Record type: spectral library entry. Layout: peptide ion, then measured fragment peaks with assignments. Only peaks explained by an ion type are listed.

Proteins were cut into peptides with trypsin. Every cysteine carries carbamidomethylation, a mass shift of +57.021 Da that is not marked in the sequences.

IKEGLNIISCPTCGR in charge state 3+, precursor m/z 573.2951
133.043 124 imm. C(cam)
175.119 198 y1
295.639 132 y5^2
300.155 84 int EGL
315.166 57 int KEG
319.678 62 b6-NH3^2
371.228 121 b3
392.171 66 y3
414.198 59 int EGLN
493.218 115 y4
590.271 993 y5
638.352 74 b6-NH3
655.377 292 b6
740.465 79 a7
750.301 222 y6
768.462 427 b7
819.328 52 y7-H2O
837.333 999 y7
950.415 92 y8
Reliability: 0.98

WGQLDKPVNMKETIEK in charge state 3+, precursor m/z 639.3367
101.071 119 imm. Q
104.053 186 imm. M
129.102 589 y1-H2O
130.086 243 y1-NH3
147.113 371 y1
159.092 999 imm. W
244.108 125 b2
258.144 225 y2-H2O
276.155 132 y2
311.170 67 int PVN
355.139 99 b3-NH3
372.167 136 b3
490.286 100 y4
594.817 211 y10^2
601.318 82 y5-H2O
619.328 167 y5
633.659 212 parent-NH3^3
658.862 178 y11^2
705.350 75 b12-NH3^2
711.343 69 b6-NH3
716.380 149 y12^2
747.427 128 y6
772.921 140 y13^2
773.423 168 y13^2+i
827.944 38 y14-H2O^2
828.441 135 y14-NH3^2
856.952 36 y15-NH3^2
865.459 335 y15^2
878.462 110 y7
907.467 35 b8-NH3
992.508 151 y8
1021.511 62 b9-NH3
1188.626 388 y10
Reliability: 0.99